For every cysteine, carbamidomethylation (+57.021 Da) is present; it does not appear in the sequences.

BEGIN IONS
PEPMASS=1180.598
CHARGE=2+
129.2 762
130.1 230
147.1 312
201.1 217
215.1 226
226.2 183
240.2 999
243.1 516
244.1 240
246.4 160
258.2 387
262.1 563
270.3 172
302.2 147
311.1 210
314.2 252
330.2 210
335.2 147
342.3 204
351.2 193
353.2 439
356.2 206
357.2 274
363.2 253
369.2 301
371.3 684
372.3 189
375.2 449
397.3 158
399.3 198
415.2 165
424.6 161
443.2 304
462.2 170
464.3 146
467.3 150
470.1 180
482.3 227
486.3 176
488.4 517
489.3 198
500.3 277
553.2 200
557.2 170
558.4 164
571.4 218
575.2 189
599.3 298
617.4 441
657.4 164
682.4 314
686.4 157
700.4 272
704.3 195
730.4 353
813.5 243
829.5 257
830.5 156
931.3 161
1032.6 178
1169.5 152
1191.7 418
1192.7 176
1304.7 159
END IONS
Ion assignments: y1-18 = 129.2 | y1 = 147.1 | b2-18 = 240.2 | b2 = 258.2 | y2 = 262.1 | b3-18 = 353.2 | y3-18 = 357.2 | b3 = 371.3 | b3 iso1 = 372.3 | y3 = 375.2 | b4-18 = 482.3 | y4 = 488.4 | y4 iso1 = 489.3 | b4 = 500.3 | b5 = 571.4 | y5-18 = 599.3 | y5 = 617.4 | b6-18 = 682.4 | b6 = 700.4 | y6 = 730.4 | b7 = 813.5 | y7 = 829.5 | y7 iso1 = 830.5 | b10 = 1169.5 | y10 = 1191.7 | y10 iso1 = 1192.7 | y11 = 1304.7
First choice: EKIEAELQDICSDVLELLDK
Probability correct: 0.99
Mods: only the fixed ones
Elemental formula: C101H170N24O38S
Explained intensity: 57%
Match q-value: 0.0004
Species: Rattus norvegicus
Neutral mass: 2359.181 Da
Stretches of unproven order: E1-K2, Q8-D9, C11-D13

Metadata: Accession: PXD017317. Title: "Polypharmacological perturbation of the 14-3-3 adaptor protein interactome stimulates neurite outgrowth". The material is from Rattus norvegicus. The digesting enzyme was trypsin. The mass spectrometer used for acquisition was Orbitrap Fusion. Fragment tolerance: 0.5 m/z.